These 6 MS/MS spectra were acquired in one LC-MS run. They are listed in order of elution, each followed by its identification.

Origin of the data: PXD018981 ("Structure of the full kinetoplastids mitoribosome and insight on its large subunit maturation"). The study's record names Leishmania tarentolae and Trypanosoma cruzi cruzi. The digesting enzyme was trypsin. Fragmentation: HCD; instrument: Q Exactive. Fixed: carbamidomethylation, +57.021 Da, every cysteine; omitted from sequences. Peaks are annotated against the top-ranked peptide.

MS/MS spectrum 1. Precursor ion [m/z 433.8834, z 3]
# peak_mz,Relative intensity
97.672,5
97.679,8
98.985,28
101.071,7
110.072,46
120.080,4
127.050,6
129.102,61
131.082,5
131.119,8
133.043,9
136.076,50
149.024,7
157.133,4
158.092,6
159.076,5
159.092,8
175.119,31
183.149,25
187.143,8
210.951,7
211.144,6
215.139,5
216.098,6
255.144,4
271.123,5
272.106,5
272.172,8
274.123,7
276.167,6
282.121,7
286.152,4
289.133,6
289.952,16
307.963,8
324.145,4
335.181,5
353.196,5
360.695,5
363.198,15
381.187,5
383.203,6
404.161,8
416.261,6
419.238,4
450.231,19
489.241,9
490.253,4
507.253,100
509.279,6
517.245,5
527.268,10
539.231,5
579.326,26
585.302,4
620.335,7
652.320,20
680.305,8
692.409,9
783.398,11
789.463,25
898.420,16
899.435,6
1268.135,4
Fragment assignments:
ion	m/z
y1 +R	175.119
y2 +T	276.167
y3 +S	363.198
y4 +S	450.231
y5 +G	507.253
y6 +L	620.335
y7 +Y	783.398
y8 +D	898.420
b2 +IC	274.123
b4 +KD	517.245
b5 +Y	680.305
y1-NH3	158.092
y5-H2O	489.241
y7-H2O 2+	383.203
internal CKD	404.161
immonium C(cam)	133.043
immonium Y	136.076
Putative peptide: ICKDYLGSSTR - 99%
Explained intensity: 40%

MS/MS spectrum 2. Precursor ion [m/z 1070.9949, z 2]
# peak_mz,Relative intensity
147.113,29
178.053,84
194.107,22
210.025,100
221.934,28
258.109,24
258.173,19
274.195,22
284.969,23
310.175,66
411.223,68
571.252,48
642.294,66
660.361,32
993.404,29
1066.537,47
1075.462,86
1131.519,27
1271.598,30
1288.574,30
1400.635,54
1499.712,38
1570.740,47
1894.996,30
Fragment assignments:
ion	m/z
y1 +K	147.113
y2 +Y	310.175
y3 +T	411.223
y4 +C	571.252
y5 +A	642.294
y9	1066.537
b3 +AAD	258.109
b10	1075.462
b12 +PV	1271.598
b13 +E	1400.635
b14 +V	1499.712
b15 +A	1570.740
Putative peptide: AADETNTTRDPVEVACTYK - 99%
Explained intensity: 58%

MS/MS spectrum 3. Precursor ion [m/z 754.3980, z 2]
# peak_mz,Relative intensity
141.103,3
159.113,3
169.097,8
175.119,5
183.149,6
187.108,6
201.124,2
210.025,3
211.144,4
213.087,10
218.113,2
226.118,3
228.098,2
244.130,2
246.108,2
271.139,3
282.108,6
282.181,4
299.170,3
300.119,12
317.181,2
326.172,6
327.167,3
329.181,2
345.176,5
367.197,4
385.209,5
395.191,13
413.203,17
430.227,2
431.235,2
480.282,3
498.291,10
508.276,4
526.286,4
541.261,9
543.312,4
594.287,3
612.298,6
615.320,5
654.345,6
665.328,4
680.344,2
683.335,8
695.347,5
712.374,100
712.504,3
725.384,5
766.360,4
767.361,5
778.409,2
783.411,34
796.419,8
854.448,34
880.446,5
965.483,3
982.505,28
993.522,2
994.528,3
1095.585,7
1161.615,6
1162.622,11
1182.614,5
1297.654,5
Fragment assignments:
ion	m/z
y1 +R	175.119
y4 +ANA	431.235
y6 +PS	615.320
y7 +P	712.374
y8 +A	783.411
y9 +A	854.448
y10 +Q	982.505
y11 +L	1095.585
y12 +S	1182.614
y13 +D	1297.654
b2 +LP	211.144
b3 +D	326.172
b4 +S	413.203
b5 +L	526.286
b6 +Q	654.345
b7 +A	725.384
b8 +A	796.419
y7-NH3	695.347
y10-NH3	965.483
b4-H2O	395.191
b5-H2O	508.276
b8-H2O	778.409
a2	183.149
a4	385.209
a5	498.291
internal AP-CO	141.103
internal AP	169.097
internal SL	201.124
internal PD	213.087
internal QAA	271.139
internal PDS-H2O	282.108
internal PDS	300.119
internal SLQ	329.181
internal PDSLQ	541.261
internal PDSLQA	612.298
Putative peptide: LPDSLQAAPPSANAR - 99%
Explained intensity: 78%

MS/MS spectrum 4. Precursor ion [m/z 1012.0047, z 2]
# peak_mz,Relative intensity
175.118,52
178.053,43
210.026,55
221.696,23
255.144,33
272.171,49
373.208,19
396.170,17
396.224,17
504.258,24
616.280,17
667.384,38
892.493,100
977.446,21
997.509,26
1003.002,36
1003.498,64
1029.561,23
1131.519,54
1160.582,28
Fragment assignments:
ion	m/z
y1 +R	175.118
y2 +P	272.171
y6	667.384
y8 +PQ	892.493
y9 +H	1029.561
y10 +M	1160.582
b4	504.258
b9	1131.519
y2-NH3	255.144
b5-NH3	616.280
parent-H2O 2+	1003.002
parent-NH3 2+	1003.498
internal PNLA	396.224
Putative peptide: SPYREMVMHPQPNLAPR - 90%
Explained intensity: 72%

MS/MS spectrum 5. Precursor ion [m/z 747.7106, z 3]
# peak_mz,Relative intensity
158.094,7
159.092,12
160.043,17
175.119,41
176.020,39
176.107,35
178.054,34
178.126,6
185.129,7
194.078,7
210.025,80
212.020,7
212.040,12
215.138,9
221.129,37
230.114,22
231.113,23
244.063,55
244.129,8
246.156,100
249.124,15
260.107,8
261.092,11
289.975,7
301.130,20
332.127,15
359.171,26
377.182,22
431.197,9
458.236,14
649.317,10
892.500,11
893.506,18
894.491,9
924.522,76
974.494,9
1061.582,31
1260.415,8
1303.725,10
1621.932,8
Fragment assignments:
ion	m/z
y1 +R	175.119
y2 +A	246.156
y4 +PD	458.236
y8	924.522
y9 +H	1061.582
b2 +FT	249.124
b3 +Q	377.182
y1-NH3	158.094
b2-H2O	231.113
b3-H2O	359.171
a2	221.129
internal TQ	230.114
internal QM	260.107
internal ME	261.092
internal MEA	332.127
internal MEAV	431.197
Putative peptide: FTQMMEAVEIHPLQKPDAR - 90%
Explained intensity: 51%

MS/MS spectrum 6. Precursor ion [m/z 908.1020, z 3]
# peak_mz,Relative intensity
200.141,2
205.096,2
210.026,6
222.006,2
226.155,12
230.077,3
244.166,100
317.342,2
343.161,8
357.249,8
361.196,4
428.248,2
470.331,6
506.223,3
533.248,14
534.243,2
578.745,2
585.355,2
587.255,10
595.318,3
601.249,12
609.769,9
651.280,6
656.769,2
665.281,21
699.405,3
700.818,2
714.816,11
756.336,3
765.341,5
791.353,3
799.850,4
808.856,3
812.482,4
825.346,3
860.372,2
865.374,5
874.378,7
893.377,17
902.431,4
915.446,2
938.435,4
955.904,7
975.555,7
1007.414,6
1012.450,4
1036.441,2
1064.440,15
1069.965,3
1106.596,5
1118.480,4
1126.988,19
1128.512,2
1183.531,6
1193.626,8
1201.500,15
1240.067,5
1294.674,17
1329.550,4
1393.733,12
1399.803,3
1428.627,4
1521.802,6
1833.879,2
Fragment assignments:
ion	m/z
y2 +PK	244.166
y3 +L	357.249
y4 +L	470.331
y5 +D	585.355
y6 +N	699.405
y7 +L	812.482
y8 +Y	975.555
y9 +M	1106.596
y10 +S	1193.626
y11 +T	1294.674
y12 +V	1393.733
y13 +Q	1521.802
b2 +GF	205.096
b3 +R	361.196
b5 +GD	533.248
b9	893.377
b10 +N	1007.414
b11 +G	1064.440
b12 +H	1201.500
b12 2+	601.249
b13 +Q	1329.550
b13 2+	665.281
b14 +V	1428.627
b14 2+	714.816
b15 2+ +T	765.341
b16 2+ +S	808.856
b17 2+ +M	874.378
b18 2+ +Y	955.904
b19 2+ +L	1012.450
b21 2+ +ND	1126.988
b22 2+ +L	1183.531
b23 2+ +L	1240.067
y2-H2O	226.155
b13-NH3 2+	656.769
b15-H2O 2+	756.336
b16-H2O 2+	799.850
b17-H2O 2+	865.374
b21-NH3 2+	1118.480
a11	1036.441
parent-NH3 3+	902.431
internal DN	230.077
internal LND	343.161
internal YLND	506.223
Putative peptide: GFRGDGSTDNGHQVTSMYLNDLLPK - 99%
Explained intensity: 85%